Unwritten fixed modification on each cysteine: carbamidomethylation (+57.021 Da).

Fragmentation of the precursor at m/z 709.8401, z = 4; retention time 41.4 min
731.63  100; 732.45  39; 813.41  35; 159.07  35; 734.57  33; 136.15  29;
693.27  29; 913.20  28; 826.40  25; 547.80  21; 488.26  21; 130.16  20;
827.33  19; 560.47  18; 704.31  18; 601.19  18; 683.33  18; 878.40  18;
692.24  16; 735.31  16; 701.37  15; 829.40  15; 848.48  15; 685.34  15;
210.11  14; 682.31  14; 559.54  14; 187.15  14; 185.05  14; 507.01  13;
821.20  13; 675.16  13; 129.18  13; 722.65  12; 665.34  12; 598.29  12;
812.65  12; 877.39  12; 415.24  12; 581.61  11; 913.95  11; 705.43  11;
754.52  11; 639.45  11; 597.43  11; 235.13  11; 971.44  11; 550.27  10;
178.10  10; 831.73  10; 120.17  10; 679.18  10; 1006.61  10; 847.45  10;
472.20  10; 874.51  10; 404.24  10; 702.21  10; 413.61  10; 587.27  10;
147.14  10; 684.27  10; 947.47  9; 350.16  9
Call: ERADEPQWSLYPSDSQVSEEVKTR [0.99]
Mods: none; Monoisotopic mass: 2835.3311 Da; Matched intensity: 29%; Cleavages seen: 10 of 23; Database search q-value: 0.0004; Species: Homo sapiens; Precursor neutral mass: 2835.331 Da; Order not fixed by the main ion series: E1-D4, P6-Q7, L10-Y11, P12-S13, D14-Q16, S18-V21, K22-R24
Assigned peaks:
731.63  100 (y13(2+)); 732.45  39 (unassigned); 813.41  35 (unassigned); 159.07  35 (immonium W); 734.57  33 (unassigned); 136.15  29 (immonium Y);
693.27  29 (unassigned); 913.20  28 (y16(2+)); 826.40  25 (b7); 547.80  21 (unassigned); 488.26  21 (unassigned); 130.16  20 (unassigned);
827.33  19 (unassigned); 560.47  18 (unassigned); 704.31  18 (unassigned); 601.19  18 (b5); 683.33  18 (unassigned); 878.40  18 (unassigned);
692.24  16 (unassigned); 735.31  16 (unassigned); 701.37  15 (unassigned); 829.40  15 (unassigned); 848.48  15 (y7); 685.34  15 (unassigned);
210.11  14 (unassigned); 682.31  14 (unassigned); 559.54  14 (unassigned); 187.15  14 (unassigned); 185.05  14 (unassigned); 507.01  13 (b8(2+));
821.20  13 (unassigned); 675.16  13 (unassigned); 129.18  13 (unassigned); 722.65  12 (unassigned); 665.34  12 (unassigned); 598.29  12 (unassigned);
812.65  12 (unassigned); 877.39  12 (unassigned); 415.24  12 (unassigned); 581.61  11 (unassigned); 913.95  11 (unassigned); 705.43  11 (unassigned);
754.52  11 (unassigned); 639.45  11 (y11(2+)); 597.43  11 (unassigned); 235.13  11 (unassigned); 971.44  11 (unassigned); 550.27  10 (b9(2+));
178.10  10 (unassigned); 831.73  10 (unassigned); 120.17  10 (unassigned); 679.18  10 (unassigned); 1006.61  10 (unassigned); 847.45  10 (unassigned);
472.20  10 (b4); 874.51  10 (unassigned); 404.24  10 (y3); 702.21  10 (unassigned); 413.61  10 (unassigned); 587.27  10 (unassigned);
147.14  10 (unassigned); 684.27  10 (unassigned); 947.47  9 (y8); 350.16  9 (unassigned)

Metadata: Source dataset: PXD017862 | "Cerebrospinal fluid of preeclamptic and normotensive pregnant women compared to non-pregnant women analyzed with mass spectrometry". The material is from Homo sapiens. Conditions of this sample: material: cerebrospinal fluid; clinical group: non-pregnant. Proteins were digested with trypsin. The spectra come from Orbitrap Fusion Lumos, and fragmentation was by HCD. Low-resolution MS/MS; allow 0.5 m/z on fragment masses.